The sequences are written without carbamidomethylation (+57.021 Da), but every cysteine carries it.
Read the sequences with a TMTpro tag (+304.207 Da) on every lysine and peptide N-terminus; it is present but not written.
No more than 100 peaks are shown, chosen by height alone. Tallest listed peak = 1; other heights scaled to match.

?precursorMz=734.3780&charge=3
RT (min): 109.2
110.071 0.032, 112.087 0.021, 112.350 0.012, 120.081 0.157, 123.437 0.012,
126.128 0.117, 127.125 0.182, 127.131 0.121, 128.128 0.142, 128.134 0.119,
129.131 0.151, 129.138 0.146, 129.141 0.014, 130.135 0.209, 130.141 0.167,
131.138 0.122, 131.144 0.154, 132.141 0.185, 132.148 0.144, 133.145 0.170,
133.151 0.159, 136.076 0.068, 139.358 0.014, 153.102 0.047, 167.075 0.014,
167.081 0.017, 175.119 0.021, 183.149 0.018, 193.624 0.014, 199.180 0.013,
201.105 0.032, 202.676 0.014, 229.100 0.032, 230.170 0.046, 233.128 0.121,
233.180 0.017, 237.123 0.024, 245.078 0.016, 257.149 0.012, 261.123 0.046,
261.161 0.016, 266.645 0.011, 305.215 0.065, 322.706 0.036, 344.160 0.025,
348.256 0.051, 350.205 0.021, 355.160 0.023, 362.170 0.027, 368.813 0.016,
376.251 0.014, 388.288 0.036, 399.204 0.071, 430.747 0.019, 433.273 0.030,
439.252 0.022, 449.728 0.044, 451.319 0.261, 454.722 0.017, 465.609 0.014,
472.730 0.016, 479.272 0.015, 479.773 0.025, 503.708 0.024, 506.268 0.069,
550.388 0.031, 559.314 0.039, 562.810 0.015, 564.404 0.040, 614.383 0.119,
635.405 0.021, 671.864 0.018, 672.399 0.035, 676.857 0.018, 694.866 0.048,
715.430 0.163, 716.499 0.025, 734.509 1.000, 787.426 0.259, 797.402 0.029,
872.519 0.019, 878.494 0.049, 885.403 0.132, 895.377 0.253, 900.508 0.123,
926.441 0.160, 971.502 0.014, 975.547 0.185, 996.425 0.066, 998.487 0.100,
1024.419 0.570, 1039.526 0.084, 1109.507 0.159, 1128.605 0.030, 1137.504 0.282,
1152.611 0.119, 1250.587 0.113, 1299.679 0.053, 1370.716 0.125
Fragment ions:
y1 451.319
y2 614.383
y3 715.430
y4 878.494
y5 975.547
b1 433.273
b5 885.403
b6 998.487
y4-H2O^2 430.747
y5-H2O^2 479.272
b3-H3PO4 559.314
b4-H3PO4 672.399
b5-H3PO4 787.426
b6-H3PO4 900.508
b8-H3PO4 1128.605
internal PYT-H2O 344.160
internal PYT 362.170
internal IDLP 439.252
imm Y 136.076
whole tag 305.215
tag reporter 126.128
tag reporter 127.125
tag reporter 127.131
tag reporter 128.128
tag reporter 128.134
tag reporter 129.131
tag reporter 129.138
tag reporter 129.141
tag reporter 130.135
tag reporter 130.141
tag reporter 131.138
tag reporter 131.144
tag reporter 132.141
tag reporter 132.148
tag reporter 133.145
tag reporter 133.151
Matches:
- QGS(+79.97)IDLPMPYTYK 0.99
Modifications: phosphorylation on S3
Elemental formula: C85[13C]14H156N17[15N]4O30PS
Precursor mass error: -0.7 ppm
Matched intensity: 47%
Bond coverage: 8 of 12

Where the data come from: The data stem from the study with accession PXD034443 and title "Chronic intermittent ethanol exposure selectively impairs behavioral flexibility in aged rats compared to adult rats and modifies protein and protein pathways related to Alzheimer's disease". The biological material was derived from Rattus norvegicus. Young adult (8 weeks) and aged (70 weeks) rats received ethanol or water by gavage every other day ten times, then were tested for spatial memory and behavioral flexibility. Hippocampal proteomes and phosphoproteomes were compared between ethanol- and water-treated rats within each age group using TMTpro multiplexing, with one plex per age group fractionated into many runs. Recorded for this sample: material: hippocampus; time: aged (70 weeks old at start); extract: phosphopeptide enrichment; tmt mix: ethanol gavage and water gavage rats; fraction: 5. For digestion, trypsin was used. Recorded on Q Exactive HF.